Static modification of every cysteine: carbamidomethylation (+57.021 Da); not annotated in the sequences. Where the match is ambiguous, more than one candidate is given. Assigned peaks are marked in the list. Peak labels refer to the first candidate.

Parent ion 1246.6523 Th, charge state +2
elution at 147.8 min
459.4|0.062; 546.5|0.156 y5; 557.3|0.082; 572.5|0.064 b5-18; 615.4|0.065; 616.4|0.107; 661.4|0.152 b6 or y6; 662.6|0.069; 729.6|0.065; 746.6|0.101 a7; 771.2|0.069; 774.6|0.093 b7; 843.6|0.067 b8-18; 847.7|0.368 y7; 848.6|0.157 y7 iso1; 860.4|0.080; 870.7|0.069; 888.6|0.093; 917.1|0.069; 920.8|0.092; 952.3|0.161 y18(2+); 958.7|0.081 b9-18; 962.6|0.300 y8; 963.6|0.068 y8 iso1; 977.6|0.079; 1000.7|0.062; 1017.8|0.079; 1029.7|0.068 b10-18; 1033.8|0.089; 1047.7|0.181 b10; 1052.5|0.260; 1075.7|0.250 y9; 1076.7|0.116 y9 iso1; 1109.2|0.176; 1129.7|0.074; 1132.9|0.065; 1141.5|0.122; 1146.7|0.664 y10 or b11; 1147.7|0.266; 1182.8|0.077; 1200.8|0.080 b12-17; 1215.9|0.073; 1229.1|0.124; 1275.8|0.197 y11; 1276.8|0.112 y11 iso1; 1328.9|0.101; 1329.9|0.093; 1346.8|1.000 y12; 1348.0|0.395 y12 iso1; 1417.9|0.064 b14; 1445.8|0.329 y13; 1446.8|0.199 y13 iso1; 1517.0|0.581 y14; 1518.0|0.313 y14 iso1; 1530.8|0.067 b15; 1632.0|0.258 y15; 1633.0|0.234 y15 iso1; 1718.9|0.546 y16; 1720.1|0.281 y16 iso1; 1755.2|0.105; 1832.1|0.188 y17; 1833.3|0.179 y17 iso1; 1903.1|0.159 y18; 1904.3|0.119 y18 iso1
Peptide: YIIAEALSDAVAEALDWDKASIK
Certainty: 99%
Modified residues: none; Molecular formula: C113H178N26O37; Monoisotopic mass: 2491.2846 Da; Error: +2.2 ppm; Matched intensity: 75%; Cleavages seen: 12 of 22; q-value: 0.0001; Species: Staphylococcus aureus; Measured neutral mass: 2491.290 Da

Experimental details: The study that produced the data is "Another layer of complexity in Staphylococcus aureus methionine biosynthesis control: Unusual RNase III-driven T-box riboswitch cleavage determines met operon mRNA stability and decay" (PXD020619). The origin of the sample is Staphylococcus aureus subsp. aureus str. Newman. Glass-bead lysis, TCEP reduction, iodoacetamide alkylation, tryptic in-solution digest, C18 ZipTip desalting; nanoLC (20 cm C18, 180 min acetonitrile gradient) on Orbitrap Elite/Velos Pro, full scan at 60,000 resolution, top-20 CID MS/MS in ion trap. The peptides come from proteins digested with trypsin. The fragmentation method was CID. The fragment scans are low resolution (about ±0.5 m/z).